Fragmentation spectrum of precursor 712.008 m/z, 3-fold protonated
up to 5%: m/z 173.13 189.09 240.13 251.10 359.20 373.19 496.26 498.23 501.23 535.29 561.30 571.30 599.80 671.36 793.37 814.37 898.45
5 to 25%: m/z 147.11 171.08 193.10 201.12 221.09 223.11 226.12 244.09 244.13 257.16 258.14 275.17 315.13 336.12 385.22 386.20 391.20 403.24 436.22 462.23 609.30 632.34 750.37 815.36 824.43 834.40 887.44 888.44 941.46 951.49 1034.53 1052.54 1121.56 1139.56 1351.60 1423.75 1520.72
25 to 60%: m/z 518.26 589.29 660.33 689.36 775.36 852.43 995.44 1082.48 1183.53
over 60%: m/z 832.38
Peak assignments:
147.11 → y1
171.08 → int. TS-H2O
173.13 → int. VT-CO
189.09 → int. TS
193.10 → int. GY-CO
201.12 → int. VT
221.09 → int. GY
223.11 → b4-NH3^2
226.12 → b2-H2O
244.09 → int. DQ
244.13 → b2
251.10 → int. SY
257.16 → y2-H2O
258.14 → y2-NH3
275.17 → y2
315.13 → int. ADQ
336.12 → int. YGD
373.19 → b3-H2O
385.22 → y3-H2O
386.20 → y3-NH3
391.20 → b3
403.24 → y3
462.23 → b4
498.23 → y9^2
501.23 → y4-NH3
518.26 → y4
589.29 → y5
632.34 → b6
660.33 → y6
671.36 → b7-H2O
689.36 → b7
775.36 → y7
814.37 → y8-H2O
815.36 → y8-NH3
824.43 → a8
832.38 → y8
852.43 → b8
951.49 → b9
995.44 → y9
1034.53 → b10-H2O
1052.54 → b10
1082.48 → y10
1121.56 → b11-H2O
1139.56 → b11
1183.53 → y11
Best hit: DKFAGLGYVTSYGDAADQQK
Match confidence: 99%
Close rivals: n/a
Modifications: none
Formula: C94H140N24O33
Matched intensity: 85%
Bonds covered: 17 of 19
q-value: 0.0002
Source protein: Phosphatidylinositol transfer protein SFH5 (BJF96_g8047, A0A2J8BV69)
Location: 185-204
Species: Verticillium dahliae
Neutral mass: 2133.002 Da

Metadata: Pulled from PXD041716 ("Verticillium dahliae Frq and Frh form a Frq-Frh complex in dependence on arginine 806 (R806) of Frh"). The sample analysed here came from Verticillium dahliae JR2. Conditions of this sample: strain: JR2; material: mycelium; medium: simulated xylem medium; time: 2 days; extract: GFP pull-down eluate. The sample was digested using trypsin. Which instrument? Q Exactive HF. Multiply charged fragments may be listed at their singly charged m/z, since the data were charge-deconvoluted.